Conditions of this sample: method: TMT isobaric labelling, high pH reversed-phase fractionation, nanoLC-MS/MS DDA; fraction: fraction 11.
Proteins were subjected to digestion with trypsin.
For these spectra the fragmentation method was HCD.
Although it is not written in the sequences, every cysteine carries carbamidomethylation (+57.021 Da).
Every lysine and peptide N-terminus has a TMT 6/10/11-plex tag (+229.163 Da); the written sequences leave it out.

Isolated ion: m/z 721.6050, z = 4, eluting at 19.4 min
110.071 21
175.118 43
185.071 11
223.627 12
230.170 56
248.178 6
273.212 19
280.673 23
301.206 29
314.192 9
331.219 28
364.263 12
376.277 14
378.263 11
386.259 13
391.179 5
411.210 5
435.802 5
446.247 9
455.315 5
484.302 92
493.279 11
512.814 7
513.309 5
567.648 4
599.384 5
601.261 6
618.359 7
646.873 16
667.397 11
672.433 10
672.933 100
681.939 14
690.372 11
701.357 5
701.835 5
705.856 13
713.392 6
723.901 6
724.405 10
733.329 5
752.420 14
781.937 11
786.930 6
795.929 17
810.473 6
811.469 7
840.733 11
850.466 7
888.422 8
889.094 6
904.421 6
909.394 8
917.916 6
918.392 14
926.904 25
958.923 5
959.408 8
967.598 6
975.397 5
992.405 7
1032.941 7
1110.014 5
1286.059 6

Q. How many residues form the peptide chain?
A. Residues: 25.

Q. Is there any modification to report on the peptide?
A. Yes, modified as follows: oxidation on M16.

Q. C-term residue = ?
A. Arginine (R)

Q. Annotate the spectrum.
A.
175.118,y1 +R
331.219,y2 +R
446.247,y3 +D
223.627,y3^2
391.179,y6^2 +YGD
301.206,b1 +A
378.263,b3^2 +PK
967.598,b5 +PD
484.302,b5^2
512.814,b6^2 +G
618.359,b9^2 +PGG
646.873,b10^2 +G
723.901,b12^2 +PG
752.420,b13^2 +G
795.929,b14^2 +S
314.192,y2-NH3
601.261,y5-NH3
992.405,y9-NH3
786.930,b14-H2O^2
273.212,a1
455.315,PK internal
667.397,PKPD internal
110.071,immonium H
230.170,intact tag
724.405,b12^2 iso1

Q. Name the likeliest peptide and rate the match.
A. APKPDGPGGGPGGSHM[Oxidation]GGNYGDDRR
Certainty: 99%